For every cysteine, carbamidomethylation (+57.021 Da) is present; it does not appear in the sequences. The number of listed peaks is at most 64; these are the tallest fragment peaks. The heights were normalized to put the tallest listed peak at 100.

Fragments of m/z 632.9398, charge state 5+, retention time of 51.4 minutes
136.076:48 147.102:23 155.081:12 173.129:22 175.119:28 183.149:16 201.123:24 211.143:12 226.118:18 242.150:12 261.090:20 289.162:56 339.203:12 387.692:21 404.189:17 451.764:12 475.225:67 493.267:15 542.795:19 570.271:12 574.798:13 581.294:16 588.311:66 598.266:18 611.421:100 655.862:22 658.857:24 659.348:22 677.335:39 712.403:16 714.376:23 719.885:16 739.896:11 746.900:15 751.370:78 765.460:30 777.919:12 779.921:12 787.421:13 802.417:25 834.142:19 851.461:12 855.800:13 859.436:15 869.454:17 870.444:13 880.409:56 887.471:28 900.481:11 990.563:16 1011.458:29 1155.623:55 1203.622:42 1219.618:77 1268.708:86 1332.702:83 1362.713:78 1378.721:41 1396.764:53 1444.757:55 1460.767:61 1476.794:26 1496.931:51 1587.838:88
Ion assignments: 175.119 [y1]; 574.798 [y10(2+)]; 1219.618 [y11]; 1332.702 [y12]; 1460.767 [y13]; 787.421 [y14(2+)]; 851.461 [y15(2+)]; 201.123 [b2]; 598.266 [b5]; 1362.713 [b12]; 1587.838 [b14]; 542.795 [y10-64(2+)]; 1155.623 [y11-64]; 1268.708 [y12-64]; 1396.764 [y13-64]; 173.129 [a2]; 570.271 [a5]; 339.203 [PQI internal]
Match: ISEMHPALRLVDPQIQLAVTRM[+15.9949]ENAVGR (confidence 90%)
Modifications: oxidation on M22; Elemental formula: C135H230N42O41S2; Theoretical neutral mass: 3159.6645 Da; Error: -0.6 ppm; Bond coverage: 10 of 27; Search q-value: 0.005; Measured neutral mass: 3159.663 Da

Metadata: enzyme=trypsin. Spectra were acquired on Q Exactive Plus.